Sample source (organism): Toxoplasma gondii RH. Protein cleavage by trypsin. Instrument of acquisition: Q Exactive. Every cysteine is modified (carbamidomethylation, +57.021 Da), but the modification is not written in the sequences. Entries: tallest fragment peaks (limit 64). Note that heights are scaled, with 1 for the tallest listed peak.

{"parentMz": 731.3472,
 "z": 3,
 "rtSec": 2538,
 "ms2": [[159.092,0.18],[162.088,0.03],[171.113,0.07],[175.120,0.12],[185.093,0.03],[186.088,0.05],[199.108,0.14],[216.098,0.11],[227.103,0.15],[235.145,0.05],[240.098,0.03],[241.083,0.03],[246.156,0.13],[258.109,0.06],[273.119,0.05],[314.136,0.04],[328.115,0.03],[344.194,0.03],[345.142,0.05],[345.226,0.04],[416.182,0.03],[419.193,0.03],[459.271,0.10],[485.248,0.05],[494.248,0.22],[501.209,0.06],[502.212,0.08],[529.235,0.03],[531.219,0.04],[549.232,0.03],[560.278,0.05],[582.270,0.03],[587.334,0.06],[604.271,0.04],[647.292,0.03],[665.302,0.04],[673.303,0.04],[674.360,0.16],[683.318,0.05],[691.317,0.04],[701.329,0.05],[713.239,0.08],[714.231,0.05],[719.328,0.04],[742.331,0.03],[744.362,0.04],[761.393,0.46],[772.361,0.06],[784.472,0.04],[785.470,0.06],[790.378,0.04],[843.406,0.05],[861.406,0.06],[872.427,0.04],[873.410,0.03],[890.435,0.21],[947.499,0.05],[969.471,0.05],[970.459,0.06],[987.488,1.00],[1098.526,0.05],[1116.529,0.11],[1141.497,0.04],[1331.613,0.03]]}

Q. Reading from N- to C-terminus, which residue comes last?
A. R, that is, arginine.

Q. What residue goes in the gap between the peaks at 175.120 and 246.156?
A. That is a gap of 71.036, so it matches alanine (A) (residue mass 71.037).

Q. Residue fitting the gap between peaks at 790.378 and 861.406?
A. A difference of 71.028 is observed; it matches alanine (A), residue mass 71.037.

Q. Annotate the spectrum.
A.
y1: 175.12
y2: 246.16
y3: 345.23
y4: 459.27
y5: 587.33
y6: 674.36
y7: 761.39
y8: 890.44
y9: 987.49
y9^2+: 494.25
y10: 1116.53
y12: 1331.61
b2: 171.11
b9: 790.38
b10: 861.41
y7-NH3: 744.36
y8-H2O: 872.43
y8-NH3: 873.41
y9-H2O: 969.47
y9-NH3: 970.46
y9-H2O^2+: 485.25
y10-H2O: 1098.53
b8-H2O: 701.33
b9-H2O: 772.36
b10-H2O: 843.41
int PS: 185.09
int EP-CO: 199.11
int SQ: 216.10
int EP: 227.10
int QE-H2O: 240.10
int QE: 258.11
int PES: 314.14
int SQE: 345.14
int ASQE: 416.18
int PSYA: 419.19

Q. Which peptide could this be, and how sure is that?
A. GLSGGPSYAASQEPESSQNVAR (prob. 99%)

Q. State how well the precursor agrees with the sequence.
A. The expected m/z is 731.3453, making the error +2.6 ppm.

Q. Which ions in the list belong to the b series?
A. b2, b9 and b10.

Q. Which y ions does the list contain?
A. y1, y2, y3, y4, y5, y6, y7, y8, y9, y10 and y12.

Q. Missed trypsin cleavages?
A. The peptide contains none.